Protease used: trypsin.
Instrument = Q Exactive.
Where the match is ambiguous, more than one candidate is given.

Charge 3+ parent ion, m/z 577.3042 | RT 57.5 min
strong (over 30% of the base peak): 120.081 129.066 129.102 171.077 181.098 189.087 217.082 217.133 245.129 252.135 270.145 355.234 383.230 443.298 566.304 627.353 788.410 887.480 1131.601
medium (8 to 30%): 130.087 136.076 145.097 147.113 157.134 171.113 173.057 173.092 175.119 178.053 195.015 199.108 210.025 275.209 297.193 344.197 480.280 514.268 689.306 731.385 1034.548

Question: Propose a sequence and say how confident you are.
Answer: TDPTAIPFVGC[Carbamidomethyl]QPAKK - 99%

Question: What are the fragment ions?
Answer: 120.081 Imm-F, 129.102 y_1-H2O, 130.087 y_1-NH3, 147.113 y_1, 189.087 a_2, 217.082 b_2, 252.135 int PTA-H2O, 270.145 int PTA, 275.209 y_2, 297.193 int PAK, 344.197 int PFV, 383.230 int PTAI, 443.298 y_4, 480.280 int PTAIP, 566.304 y_10++, 627.353 int PTAIPF, 689.306 int PFVGC[Carbamidomethyl]Q, 731.385 y_6, 788.410 y_7, 887.480 y_8, 1034.548 y_9, 1131.601 y_10

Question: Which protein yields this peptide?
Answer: Leucyl aminopeptidase LAP (TGVEG_290670, A0A125YKM7), residues 231 to 246 (other genes whose proteins hold it: 1).

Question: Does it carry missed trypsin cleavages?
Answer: n = 1; after K15.

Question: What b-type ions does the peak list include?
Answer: b2.